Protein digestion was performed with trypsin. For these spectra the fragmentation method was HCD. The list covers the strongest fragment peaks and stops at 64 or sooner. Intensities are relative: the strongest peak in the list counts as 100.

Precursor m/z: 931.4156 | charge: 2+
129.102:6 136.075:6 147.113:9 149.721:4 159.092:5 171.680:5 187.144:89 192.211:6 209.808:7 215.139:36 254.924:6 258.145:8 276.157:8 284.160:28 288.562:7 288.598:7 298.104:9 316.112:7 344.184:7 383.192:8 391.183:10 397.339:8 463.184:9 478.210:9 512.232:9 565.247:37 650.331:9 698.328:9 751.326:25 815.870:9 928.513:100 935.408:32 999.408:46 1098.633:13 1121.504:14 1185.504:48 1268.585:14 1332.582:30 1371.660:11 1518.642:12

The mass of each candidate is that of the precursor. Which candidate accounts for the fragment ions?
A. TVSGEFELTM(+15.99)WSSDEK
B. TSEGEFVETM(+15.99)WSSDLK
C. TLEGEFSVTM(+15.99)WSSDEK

C
The b and y ion matches total 7 for A, 1 for B and 12 for C.

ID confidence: 0.99
Fragment annotation: 129.10 y(1)-H2O, 147.11 y(1), 159.09 W immonium, 187.14 a(2), 215.14 b(2), 258.15 y(2)-H2O, 276.16 y(2), 298.10 internal EGE-H2O, 316.11 internal EGE, 344.18 b(3), 383.19 b(4)-H2O, 391.18 y(3), 463.18 internal EGEF, 478.21 y(4), 512.23 b(5)-H2O, 565.25 y(5), 751.33 y(6), 935.41 y(8)-CH4SO, 999.41 y(8), 1185.50 y(10), 1268.59 y(11)-CH4SO, 1332.58 y(11), 1518.64 y(13)